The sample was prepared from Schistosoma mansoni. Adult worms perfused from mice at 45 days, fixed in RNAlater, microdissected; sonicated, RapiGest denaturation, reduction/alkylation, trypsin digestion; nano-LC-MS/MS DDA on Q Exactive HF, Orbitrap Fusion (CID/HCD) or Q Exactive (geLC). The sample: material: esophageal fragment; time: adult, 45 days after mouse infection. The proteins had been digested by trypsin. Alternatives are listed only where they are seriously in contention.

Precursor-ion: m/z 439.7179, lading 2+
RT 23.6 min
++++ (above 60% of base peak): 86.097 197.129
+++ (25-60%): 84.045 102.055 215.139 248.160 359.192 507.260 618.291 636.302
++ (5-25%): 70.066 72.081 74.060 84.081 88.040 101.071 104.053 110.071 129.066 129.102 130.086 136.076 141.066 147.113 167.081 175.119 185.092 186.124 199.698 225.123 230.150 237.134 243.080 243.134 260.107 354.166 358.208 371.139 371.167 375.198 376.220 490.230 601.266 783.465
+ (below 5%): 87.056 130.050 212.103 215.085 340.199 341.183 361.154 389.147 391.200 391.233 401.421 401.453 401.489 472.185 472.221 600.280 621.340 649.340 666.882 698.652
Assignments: 147.113: y1 | 248.160: y2 | 376.220: y3 | 507.260: y4 | 636.302: y5 | 375.198: y6++ | 243.134: b2 | 129.102: y1-H2O | 130.086: y1-NH3 | 230.150: y2-H2O | 358.208: y3-H2O | 359.192: y3-NH3 | 490.230: y4-NH3 | 618.291: y5-H2O | 225.123: b2-H2O | 354.166: b3-H2O | 102.055: a1 | 215.139: a2 | 260.107: internal MQ | 361.154: internal MQT | 371.139: internal EMQ-H2O | 389.147: internal EMQ | 74.060: T immonium | 84.045: E-H2O immonium | 84.081: K-NH3 immonium | 86.097: L/I immonium | 101.071: Q immonium | 104.053: M immonium
Call: ELEMQTK, probability 99%
Modifications: none; Molecular formula: C36H63N9O14S; Theoretical neutral mass: 877.4215 Da; Intensity explained: 67%; Observed mass: 877.421 Da